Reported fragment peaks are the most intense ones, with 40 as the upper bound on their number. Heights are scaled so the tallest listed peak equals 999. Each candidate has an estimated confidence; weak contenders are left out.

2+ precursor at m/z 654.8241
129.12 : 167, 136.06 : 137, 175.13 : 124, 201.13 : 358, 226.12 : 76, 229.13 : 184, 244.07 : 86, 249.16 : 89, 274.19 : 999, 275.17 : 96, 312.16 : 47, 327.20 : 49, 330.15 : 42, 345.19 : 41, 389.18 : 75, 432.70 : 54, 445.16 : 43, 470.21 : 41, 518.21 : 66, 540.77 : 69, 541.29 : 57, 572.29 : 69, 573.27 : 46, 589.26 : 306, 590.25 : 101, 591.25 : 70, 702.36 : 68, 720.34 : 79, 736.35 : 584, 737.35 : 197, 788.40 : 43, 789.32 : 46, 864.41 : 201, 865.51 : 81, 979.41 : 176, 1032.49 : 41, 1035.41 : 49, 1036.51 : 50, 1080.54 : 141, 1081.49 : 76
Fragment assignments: y1 = 175.13, y2 = 274.19, y3 = 389.18, y4 = 518.21, y5 = 589.26, y6 = 736.35, y7 = 864.41, y7++ = 432.70, y8 = 979.41, y9 = 1080.54, y9++ = 540.77, b2 = 229.13, b3 = 330.15, b4 = 445.16, b5 = 573.27, b6 = 720.34, b9 = 1035.41, y5-NH3 = 572.29, b3-H2O = 312.16, b6-H2O = 702.36, a2 = 201.13, y5 13C = 590.25, y6 13C = 737.35, y7 13C = 865.51, y9 13C = 1081.49
Possible peptides: {"DLTDKFAEDVR": "almost certain, 99%"}
Modified residues: none; Molecular formula: C56H89N15O21; Precursor error: -1.6 ppm; Intensity explained: 80%; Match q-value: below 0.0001; Source protein: ATP synthase subunit delta (atpH, Q112Z5); Location: 24-34; Neutral mass: 1307.634 Da

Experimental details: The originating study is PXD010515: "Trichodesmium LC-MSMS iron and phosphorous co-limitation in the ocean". Sampled organism(s): Trichodesmium erythraeum IMS101. The sample: strain: IMS101. The proteins were cleaved with trypsin. The data come from Orbitrap Fusion. Fragment m/z values are accurate only to about 0.5.